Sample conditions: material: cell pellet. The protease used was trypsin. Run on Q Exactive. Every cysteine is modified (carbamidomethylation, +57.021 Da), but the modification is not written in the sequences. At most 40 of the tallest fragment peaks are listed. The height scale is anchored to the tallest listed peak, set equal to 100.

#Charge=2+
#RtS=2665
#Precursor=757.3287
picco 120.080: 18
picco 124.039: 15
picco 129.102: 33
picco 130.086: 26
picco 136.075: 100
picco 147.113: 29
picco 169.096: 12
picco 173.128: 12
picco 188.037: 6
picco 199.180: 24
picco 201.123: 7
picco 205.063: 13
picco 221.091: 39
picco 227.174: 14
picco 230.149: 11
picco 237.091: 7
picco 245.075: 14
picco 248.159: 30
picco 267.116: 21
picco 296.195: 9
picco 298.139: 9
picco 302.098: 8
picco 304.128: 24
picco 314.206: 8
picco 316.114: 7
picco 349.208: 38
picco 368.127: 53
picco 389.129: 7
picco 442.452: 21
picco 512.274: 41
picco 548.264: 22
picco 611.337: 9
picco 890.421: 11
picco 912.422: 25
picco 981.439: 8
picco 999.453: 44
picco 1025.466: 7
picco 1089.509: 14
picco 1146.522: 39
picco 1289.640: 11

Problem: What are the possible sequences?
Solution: YGM[+15.9949]FSGEDVYTTK (very strong, 99%)

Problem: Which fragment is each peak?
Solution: 136.075 imm(Y), 368.127 b_3, 999.453 y_9, 512.274 y_4, 1146.522 y_10, 221.091 b_2, 349.208 y_3, 129.102 y_1-H2O, 248.159 y_2, 147.113 y_1, 130.086 y_1-NH3, 912.422 y_8, 304.128 b_3-CH4SO, 120.080 imm(F), 245.075 int. ED, 205.063 int. GM[+15.9949], 230.149 y_2-H2O, 611.337 y_5, 981.439 y_9-H2O, 302.098 int. GED, 389.129 int. SGED

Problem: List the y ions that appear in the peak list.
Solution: y1, y2, y3, y4, y5, y8, y9 and y10.

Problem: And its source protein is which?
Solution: TDP-4-keto-6-deoxy-D-glucose transaminase (HMPREF9195_00279, A0AA87NRI5, Treponema medium), residues 332 to 344.